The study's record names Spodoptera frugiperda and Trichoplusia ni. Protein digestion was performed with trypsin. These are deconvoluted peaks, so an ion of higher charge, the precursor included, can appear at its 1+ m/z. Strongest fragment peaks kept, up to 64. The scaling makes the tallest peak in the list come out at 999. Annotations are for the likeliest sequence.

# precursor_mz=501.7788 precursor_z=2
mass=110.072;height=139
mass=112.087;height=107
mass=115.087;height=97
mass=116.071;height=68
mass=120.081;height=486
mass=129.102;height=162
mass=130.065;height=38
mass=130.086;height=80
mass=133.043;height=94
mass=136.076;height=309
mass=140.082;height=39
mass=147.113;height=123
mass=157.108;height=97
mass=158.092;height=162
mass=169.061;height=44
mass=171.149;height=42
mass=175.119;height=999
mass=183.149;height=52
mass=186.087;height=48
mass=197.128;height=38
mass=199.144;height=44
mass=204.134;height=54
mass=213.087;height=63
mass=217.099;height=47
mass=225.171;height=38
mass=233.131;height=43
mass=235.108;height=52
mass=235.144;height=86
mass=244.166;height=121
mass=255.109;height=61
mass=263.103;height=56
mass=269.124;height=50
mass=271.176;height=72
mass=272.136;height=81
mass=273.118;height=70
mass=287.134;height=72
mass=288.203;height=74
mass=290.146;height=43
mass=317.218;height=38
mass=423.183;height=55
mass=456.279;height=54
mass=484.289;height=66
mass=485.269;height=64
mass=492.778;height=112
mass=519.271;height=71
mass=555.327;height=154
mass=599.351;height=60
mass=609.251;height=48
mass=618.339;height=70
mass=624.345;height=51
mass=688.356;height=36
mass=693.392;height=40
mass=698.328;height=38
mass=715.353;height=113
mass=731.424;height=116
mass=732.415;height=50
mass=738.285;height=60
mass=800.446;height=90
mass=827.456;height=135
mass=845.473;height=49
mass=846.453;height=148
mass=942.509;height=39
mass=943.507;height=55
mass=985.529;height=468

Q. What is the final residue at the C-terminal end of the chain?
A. R (arginine).

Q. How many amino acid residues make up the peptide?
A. The peptide is 8 residues long.

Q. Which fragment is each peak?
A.
m/z 175.119: y1 +R
m/z 288.203: y2 +L
m/z 519.271: y4 +AC[Carbamidomethyl]
m/z 618.339: y5 +V
m/z 731.424: y6 +L
m/z 846.453: y7 +D
m/z 272.136: b2 +RD
m/z 484.289: b4 +LV
m/z 555.327: b5 +A
m/z 715.353: b6 +C[Carbamidomethyl]
m/z 157.108: y1-H2O
m/z 158.092: y1-NH3
m/z 271.176: y2-NH3
m/z 255.109: b2-NH3
m/z 698.328: b6-NH3
m/z 492.778: p-H2O(2+)
m/z 112.087: imm R-NH3
m/z 133.043: imm C(cam)

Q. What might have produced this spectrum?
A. RDLVAC[Carbamidomethyl]LR
Estimated probability: 99%

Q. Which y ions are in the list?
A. y1, y2, y4, y5, y6 and y7.

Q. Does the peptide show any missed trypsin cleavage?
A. Yes, 1: after R1.

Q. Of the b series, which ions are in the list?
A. b2, b4, b5 and b6.